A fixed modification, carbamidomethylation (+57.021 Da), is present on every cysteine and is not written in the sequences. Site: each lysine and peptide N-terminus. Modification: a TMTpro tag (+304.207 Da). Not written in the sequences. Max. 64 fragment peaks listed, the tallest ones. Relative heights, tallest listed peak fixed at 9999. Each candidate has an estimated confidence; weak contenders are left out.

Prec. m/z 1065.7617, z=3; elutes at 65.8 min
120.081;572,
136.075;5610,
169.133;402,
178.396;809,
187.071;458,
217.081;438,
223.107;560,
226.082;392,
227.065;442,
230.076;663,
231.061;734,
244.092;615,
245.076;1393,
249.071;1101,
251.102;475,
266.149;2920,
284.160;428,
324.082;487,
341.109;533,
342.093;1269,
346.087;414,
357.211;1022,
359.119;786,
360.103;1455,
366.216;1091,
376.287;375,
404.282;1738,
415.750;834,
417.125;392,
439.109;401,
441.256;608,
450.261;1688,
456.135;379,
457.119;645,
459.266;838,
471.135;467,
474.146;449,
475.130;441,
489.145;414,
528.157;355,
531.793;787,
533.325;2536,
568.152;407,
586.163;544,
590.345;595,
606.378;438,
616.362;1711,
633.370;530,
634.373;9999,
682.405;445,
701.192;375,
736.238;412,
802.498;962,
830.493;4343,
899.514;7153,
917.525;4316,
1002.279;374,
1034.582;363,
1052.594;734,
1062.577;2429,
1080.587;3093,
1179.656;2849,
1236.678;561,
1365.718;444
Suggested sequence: VETPVSYVGEDDEEDDDFNENDEDD
ID confidence: 90%
Lower-ranked matches: -
Mods: only the fixed ones
Formula: C125[13C]7H188N28[15N]2O62
Monoisotopic mass: 3194.2656 Da
Mass error: -0.7 ppm
Matched intensity: 80%
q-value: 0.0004
Source protein: Transcription factor Dp-1 (TFDP1, Q14186)
Position in protein: 386-410
Species: Homo sapiens
Residues the ladder does not order: P4-V5, D11-E23
Ion assignments: immonium F (120.081), immonium Y (136.075), GE internal (187.071), ED-CO internal (217.081), SY-CO internal (223.107), NE-H2O internal (226.082), ED-H2O internal (227.065), ND internal (230.076), y2-H2O (231.061), NE internal (244.092), ED internal (245.076), y2 (249.071), SY internal (251.102), PVS-H2O internal (266.149), PVS internal (284.160), END-H2O internal (341.109), DDD internal (346.087), END internal (359.119), y3-H2O (360.103), a1 (376.287), b1 (404.282), GEDD internal (417.125), NDED internal (474.146), y4-H2O (475.130), EDDE internal (489.145), b2 (533.325), a3 (606.378), b3-H2O (616.362), b3 (634.373), a5 (802.498), b5 (830.493), b6-H2O (899.514), b6 (917.525), a7 (1052.594), b7-H2O (1062.577), b7 (1080.587), b8 (1179.656), b9 (1236.678), b10 (1365.718)

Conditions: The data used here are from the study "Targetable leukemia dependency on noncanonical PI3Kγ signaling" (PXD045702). The sample is from Homo sapiens. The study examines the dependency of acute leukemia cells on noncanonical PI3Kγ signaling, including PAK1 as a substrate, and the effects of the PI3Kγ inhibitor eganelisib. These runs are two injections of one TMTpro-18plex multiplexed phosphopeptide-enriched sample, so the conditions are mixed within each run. Urea lysis, reduction/alkylation, LysC/trypsin digestion, TMTpro-18plex labelling, Fe-NTA phosphopeptide enrichment (mini-phos), StageTip desalting; nanoLC on Accucore C18 column, Orbitrap Fusion Lumos with FAIMSpro, high-resolution MS2. Experimental condition: extract: phosphopeptide enrichment (Fe-NTA). Proteolysis: trypsin. The fragmentation method was HCD, and the measurements were made on Orbitrap Fusion Lumos.